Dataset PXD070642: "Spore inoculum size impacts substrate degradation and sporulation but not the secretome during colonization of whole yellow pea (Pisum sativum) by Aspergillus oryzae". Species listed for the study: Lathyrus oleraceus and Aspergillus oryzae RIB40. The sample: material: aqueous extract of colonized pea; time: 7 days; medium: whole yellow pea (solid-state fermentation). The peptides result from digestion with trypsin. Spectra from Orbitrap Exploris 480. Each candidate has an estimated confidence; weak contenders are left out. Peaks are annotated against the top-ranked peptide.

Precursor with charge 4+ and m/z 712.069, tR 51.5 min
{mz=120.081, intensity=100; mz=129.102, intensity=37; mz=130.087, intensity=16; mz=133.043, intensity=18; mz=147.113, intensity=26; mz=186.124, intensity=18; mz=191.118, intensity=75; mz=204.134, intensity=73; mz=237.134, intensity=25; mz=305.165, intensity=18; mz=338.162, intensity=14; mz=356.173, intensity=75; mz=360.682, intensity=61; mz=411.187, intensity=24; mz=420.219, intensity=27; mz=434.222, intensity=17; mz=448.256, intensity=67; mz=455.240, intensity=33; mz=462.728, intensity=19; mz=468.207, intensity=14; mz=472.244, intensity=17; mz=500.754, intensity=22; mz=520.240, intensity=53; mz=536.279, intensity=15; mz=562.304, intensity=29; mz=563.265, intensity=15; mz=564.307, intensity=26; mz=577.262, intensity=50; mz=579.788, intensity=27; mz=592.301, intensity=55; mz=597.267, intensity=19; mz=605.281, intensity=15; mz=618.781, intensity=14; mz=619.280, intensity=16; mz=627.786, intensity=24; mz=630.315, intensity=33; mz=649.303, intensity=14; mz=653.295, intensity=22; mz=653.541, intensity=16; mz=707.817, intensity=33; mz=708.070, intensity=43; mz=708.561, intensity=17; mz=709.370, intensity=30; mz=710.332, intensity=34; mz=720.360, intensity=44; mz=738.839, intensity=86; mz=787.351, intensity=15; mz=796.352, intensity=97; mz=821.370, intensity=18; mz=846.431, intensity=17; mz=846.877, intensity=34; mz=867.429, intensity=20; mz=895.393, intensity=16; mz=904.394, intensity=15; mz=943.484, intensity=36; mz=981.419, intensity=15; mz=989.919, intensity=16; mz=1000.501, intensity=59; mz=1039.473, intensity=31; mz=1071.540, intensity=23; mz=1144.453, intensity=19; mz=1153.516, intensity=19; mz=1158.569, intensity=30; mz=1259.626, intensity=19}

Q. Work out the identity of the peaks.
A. 120.081: Imm-F, 129.102: y1-H2O, 130.087: y1-NH3, 133.043: Imm-C(cam), 147.113: y1, 186.124: y2-H2O, 191.118: a2, 204.134: y2, 237.134: internal HV, 338.162: b3-H2O, 356.173: b3, 360.682: b6²⁺, 434.222: b7²⁺, 448.256: y4, 455.240: b4, 462.728: b8²⁺, 472.244: y8²⁺, 500.754: y9²⁺, 520.240: b9²⁺, 536.279: y10²⁺, 562.304: y5, 564.307: a5, 577.262: b10²⁺, 579.788: y11²⁺, 592.301: b5, 618.781: b11-H2O²⁺, 619.280: b11-NH3²⁺, 627.786: b11²⁺, 630.315: y12²⁺, 707.817: precursor-NH3⁴⁺, 708.070: precursor-NH3⁴⁺+i, 709.370: y6, 710.332: y13²⁺, 720.360: b6, 738.839: y14²⁺, 787.351: y15-H2O²⁺, 796.352: y15²⁺, 846.431: y7, 846.877: y16²⁺, 867.429: b7, 895.393: y17-NH3²⁺, 943.484: y8, 981.419: y19-NH3²⁺, 989.919: y19²⁺, 1000.501: y9, 1039.473: b9, 1071.540: y10, 1153.516: b10, 1158.569: y11, 1259.626: y12

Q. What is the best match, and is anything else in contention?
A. {"AFHVHQFGDNTN(+0.98)GC(+57.02)TSAGPHFNPFGK": "confident"}

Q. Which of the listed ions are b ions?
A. b3, b4, b5, b6, b7, b8, b9, b10 and b11.

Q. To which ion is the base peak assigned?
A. m/z 120.081 corresponds to Imm-F, i.e. the immonium ion of phenylalanine.

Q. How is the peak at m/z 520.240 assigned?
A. Peak m/z 520.240 -> b9²⁺: the first 9 residues (AFHVHQFGD), charge 2+.